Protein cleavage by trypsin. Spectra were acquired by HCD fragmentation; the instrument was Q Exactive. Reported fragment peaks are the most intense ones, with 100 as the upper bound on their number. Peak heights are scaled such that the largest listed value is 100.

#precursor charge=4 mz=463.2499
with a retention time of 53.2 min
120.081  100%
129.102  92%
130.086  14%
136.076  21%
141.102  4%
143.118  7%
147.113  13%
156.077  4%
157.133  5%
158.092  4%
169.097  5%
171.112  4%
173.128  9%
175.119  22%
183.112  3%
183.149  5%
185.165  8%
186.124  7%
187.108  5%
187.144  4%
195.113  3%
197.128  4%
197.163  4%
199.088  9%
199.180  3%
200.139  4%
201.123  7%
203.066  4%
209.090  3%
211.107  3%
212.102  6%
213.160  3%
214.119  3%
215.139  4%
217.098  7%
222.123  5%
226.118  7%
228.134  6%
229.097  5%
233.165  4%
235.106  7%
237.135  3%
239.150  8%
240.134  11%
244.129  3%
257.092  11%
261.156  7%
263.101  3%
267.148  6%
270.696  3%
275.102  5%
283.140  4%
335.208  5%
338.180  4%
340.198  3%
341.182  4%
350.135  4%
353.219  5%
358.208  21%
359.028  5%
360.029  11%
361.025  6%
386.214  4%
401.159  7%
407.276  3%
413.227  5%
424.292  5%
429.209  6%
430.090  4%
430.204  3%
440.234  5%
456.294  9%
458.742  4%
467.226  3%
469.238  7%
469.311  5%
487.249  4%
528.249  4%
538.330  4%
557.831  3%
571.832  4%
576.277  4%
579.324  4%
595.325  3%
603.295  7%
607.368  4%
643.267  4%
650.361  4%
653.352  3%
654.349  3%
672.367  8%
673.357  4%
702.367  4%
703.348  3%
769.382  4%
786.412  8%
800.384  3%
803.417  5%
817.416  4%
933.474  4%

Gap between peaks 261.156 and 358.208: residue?
Difference 97.052, in line with proline (P) (residue mass 97.053).

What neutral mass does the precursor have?
Taking the proton mass 1.00728 off the m/z and then multiplying by 4 gives 1848.970 Da.

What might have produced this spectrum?
VQKLVSDFFNGKEPNK
Confidence: 99%

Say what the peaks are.
120.081 = F immonium; 129.102 = y1-H2O; 130.086 = y1-NH3; 147.113 = y1; 200.139 = a2; 211.107 = b2-NH3; 228.134 = b2; 244.129 = y4(2+); 261.156 = y2; 340.198 = y3-H2O; 341.182 = y3-NH3; 350.135 = internal SDF; 358.208 = y3; 429.209 = internal NGKE; 469.238 = y4-H2O; 469.311 = b4; 487.249 = y4; 672.367 = y6; 769.382 = y7-NH3; 786.412 = y7; 803.417 = y14-NH3(2+); 933.474 = y8

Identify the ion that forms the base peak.
The ion F immonium accounts for m/z 120.081: the immonium ion of phenylalanine.

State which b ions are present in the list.
b2 and b4.

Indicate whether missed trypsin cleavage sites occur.
Missed cleavage count: 2; located after K3 and K12.

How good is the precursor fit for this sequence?
Calculated m/z 463.2506 implies an error of -1.6 ppm.